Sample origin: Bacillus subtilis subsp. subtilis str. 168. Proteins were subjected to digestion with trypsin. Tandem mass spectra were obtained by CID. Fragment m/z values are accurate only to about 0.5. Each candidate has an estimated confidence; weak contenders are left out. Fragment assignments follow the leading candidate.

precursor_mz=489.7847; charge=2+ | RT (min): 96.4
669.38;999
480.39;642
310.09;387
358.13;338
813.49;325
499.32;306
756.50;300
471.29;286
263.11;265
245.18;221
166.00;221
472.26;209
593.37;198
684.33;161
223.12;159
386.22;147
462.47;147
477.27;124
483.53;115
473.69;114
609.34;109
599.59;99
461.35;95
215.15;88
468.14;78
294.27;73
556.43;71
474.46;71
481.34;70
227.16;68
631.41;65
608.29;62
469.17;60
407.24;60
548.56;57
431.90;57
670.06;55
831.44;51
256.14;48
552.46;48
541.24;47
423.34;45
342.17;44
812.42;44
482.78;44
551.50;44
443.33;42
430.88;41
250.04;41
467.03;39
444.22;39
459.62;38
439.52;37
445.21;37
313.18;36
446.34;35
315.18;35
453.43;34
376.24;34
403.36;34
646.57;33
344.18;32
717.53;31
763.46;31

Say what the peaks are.
- y1+, 166.00
- y2+, 223.12
- y3+, 310.09
- y4+, 423.34
- y5+, 480.39
- y6+, 593.37
- y8+, 763.46
- b4+, 386.22
- b5+, 499.32
- b6+, 556.43
- b7+, 669.38
- b8+, 756.50
- b9+, 813.49
- b3-NH3+, 256.14
- a3+, 245.18
- a5+, 471.29

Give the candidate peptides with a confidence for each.
KSGLLGISGF
Match confidence: 0.99

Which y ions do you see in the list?
y1, y2, y3, y4, y5, y6 and y8.

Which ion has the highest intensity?
The ion observed at m/z 669.38 is b7+. It represents the first 7 residues (KSGLLGI), charge 1+.

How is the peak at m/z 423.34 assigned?
mz=423.34; ion=y4+; description=the last 4 residues (ISGF), charge 1+

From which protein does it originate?
Acetate kinase (ackA, P37877), residues 269 to 278.